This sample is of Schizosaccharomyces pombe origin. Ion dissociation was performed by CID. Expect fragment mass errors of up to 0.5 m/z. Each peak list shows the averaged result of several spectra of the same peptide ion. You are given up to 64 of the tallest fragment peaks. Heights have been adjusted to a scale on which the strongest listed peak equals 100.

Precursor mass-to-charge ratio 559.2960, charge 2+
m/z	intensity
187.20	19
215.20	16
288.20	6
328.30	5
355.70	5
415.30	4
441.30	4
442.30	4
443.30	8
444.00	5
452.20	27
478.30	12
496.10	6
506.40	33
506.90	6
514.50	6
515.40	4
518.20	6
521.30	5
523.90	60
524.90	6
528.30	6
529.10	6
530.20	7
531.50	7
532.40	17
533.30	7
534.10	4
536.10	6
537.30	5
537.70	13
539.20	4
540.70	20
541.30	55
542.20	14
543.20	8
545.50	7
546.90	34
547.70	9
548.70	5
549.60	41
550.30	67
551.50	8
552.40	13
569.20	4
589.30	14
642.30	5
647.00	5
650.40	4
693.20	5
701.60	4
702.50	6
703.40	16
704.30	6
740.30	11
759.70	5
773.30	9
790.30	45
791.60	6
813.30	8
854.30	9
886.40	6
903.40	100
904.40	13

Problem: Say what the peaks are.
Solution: {"y(2) +IR": 288.20, "y(4) +DE": 532.40, "y(5) +G": 589.30, "y(6) +N": 703.40, "y(7) +S": 790.30, "y(8) +L": 903.40, "y(8)++": 452.20, "b(2) +TI": 215.20, "b(3) +L": 328.30, "b(4) +S": 415.30, "y(7)-NH3": 773.30, "y(8)-NH3": 886.40, "b(8)-NH3": 813.30, "a(2)": 187.20, "p-H2O++": 550.30, "y(4) M+1": 533.30, "y(6) M+1": 704.30, "y(8) M+1": 904.40}

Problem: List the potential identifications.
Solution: TILSNGDEIR, 99%

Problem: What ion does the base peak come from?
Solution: The ion y(8) accounts for m/z 903.40: the last 8 residues (LSNGDEIR), charge 1+.